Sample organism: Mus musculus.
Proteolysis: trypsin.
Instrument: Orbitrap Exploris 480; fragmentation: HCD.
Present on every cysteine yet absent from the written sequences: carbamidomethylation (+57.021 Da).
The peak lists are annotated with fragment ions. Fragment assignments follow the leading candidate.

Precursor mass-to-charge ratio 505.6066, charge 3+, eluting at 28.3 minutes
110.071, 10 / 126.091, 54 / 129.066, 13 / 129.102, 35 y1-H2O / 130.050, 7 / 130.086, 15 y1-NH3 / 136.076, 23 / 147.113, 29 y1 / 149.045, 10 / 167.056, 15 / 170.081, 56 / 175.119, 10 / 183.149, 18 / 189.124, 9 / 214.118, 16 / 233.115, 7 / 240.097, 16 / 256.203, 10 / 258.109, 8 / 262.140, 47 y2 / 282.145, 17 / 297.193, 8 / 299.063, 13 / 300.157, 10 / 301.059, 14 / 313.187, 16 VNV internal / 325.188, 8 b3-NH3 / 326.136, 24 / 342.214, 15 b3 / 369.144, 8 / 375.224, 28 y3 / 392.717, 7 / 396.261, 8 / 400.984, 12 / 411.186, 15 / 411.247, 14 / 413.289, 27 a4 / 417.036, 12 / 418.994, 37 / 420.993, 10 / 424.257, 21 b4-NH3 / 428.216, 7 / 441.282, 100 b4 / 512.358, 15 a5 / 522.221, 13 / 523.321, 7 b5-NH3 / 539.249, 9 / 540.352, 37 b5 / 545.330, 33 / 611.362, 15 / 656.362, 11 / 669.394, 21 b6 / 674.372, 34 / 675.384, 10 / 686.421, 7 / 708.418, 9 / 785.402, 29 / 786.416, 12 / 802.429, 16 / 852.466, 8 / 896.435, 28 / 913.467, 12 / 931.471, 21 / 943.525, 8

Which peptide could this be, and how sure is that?
KVNVVEQEK[Malonyl]IDK [almost certain]

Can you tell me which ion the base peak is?
The signal at m/z 441.282 is annotated b4: the first 4 residues (KVNV), charge 1+.

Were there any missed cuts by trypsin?
The number of missed sites is 1: after K1.

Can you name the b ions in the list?
b3, b4, b5 and b6.

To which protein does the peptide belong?
Alpha-enolase (Eno1, P17182), residues 81 to 92 (shared; other genes: 1).